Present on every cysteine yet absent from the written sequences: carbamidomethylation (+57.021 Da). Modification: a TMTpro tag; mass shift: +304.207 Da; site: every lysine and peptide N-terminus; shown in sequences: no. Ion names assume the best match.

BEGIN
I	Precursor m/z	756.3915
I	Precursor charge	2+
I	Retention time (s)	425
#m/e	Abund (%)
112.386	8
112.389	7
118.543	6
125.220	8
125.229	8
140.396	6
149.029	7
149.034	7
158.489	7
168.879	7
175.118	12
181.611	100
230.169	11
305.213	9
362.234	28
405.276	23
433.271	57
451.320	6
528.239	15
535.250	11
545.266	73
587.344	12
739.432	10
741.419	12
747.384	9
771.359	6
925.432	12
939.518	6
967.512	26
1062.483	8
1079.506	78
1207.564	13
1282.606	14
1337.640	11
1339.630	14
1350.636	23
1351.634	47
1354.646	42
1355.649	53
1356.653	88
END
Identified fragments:
  175.118 y1+
  305.213 tag ion
  362.234 b1+
  405.276 a2+
  433.271 b2+
  528.239 y5-NH3+
  535.250 internal PGPGPE
  545.266 y5+
  587.344 b4+
  741.419 b6+
  747.384 prec-H2O++
  771.359 y7+
  925.432 y9+
  939.518 a8+
  967.512 b8+
  1062.483 y11-NH3+
  1079.506 y11+
Candidate peptides:
1) GAPGPGPEPGSER	0.99
Modified residues: only the fixed ones; Error: -1.1 ppm; Backbone bonds with an ion: 6 of 12; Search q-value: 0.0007; Protein's organism: Homo sapiens; Neutral mass: 1510.768 Da; Residues whose order the peaks leave open: P3-G4, P5-G6, P7-E8, P9-E12

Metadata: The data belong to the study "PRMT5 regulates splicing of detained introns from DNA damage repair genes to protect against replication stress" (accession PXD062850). In terms of species, the sample is from Homo sapiens. Proteins were proteolysed with trypsin. Note that the data were acquired on Orbitrap Eclipse with HCD fragmentation.